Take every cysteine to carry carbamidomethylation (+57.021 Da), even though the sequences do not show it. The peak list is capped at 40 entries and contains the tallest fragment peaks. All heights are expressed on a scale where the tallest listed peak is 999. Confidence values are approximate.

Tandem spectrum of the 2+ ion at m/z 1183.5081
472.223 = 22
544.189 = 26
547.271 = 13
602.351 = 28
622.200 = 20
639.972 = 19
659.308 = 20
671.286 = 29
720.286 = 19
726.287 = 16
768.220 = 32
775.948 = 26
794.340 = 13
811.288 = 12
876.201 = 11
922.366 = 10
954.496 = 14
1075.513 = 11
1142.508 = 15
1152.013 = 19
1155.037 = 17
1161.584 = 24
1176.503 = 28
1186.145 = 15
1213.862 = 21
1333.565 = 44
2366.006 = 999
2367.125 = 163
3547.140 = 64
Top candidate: EETM[+15.9949]DWILPSDYDHAEAEAK
Confidence: 60%
Precursor neutral mass: 2365.002 Da
Annotated peaks:
547.271,y5
622.200,b5
1333.565,b11
2366.006,p

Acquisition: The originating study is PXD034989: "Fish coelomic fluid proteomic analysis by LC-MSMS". Proteolytic enzyme: trypsin. What were the spectra measured on? timsTOF Pro.